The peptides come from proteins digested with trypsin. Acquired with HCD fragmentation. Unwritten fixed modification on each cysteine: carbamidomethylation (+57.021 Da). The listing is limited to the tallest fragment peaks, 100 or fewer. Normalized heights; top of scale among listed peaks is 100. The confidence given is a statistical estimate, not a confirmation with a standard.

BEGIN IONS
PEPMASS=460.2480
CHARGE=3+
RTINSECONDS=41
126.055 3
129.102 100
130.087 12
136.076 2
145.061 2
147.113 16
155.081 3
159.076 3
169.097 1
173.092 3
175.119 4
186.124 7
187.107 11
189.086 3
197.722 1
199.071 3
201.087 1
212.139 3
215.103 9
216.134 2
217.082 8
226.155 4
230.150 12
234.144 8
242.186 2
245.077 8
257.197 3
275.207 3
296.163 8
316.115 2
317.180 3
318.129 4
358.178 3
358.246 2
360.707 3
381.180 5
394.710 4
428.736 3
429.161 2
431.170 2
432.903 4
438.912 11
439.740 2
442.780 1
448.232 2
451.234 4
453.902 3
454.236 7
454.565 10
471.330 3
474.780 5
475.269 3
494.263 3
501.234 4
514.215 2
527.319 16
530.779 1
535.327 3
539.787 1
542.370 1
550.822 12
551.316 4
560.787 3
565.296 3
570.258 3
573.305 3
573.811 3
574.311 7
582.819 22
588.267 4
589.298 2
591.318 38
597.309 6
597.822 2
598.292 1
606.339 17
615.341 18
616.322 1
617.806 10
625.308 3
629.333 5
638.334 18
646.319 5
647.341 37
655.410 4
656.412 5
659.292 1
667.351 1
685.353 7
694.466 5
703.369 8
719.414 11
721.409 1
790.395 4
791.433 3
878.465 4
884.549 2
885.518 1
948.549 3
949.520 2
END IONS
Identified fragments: 147.113 y1 +K, 234.144 y2 +S, 381.180 y3 +M[+15.9949], 494.263 y4 +L, 591.318 y5 +P, 296.163 y5++, 719.414 y6 +K, 948.549 y8 +TK, 474.780 y8++, 582.819 y10++ +SE, 215.103 b2 +AE[+14.0157], 431.170 b4 +SE, 394.710 b7++ +TKK, 573.305 b10++ +PLM[+15.9949], 129.102 y1-H2O, 130.087 y1-NH3, 216.134 y2-H2O, 317.180 y3-CH4SO, 527.319 y5-CH4SO, 655.410 y6-CH4SO, 442.780 y8-CH4SO++, 550.822 y10-CH4SO++, 573.811 y10-H2O++, 574.311 y10-NH3++, 514.215 b5-H2O, 187.107 a2, 438.912 precursor-CH4SO+++, 454.236 precursor-H2O+++, 454.565 precursor-NH3+++, 318.129 SET internal, 358.178 PLM[+15.9949] internal, 358.246 TKK internal
Shortlist: {"AE[+14.0157]SETKKPLM[+15.9949]SK": "65%"}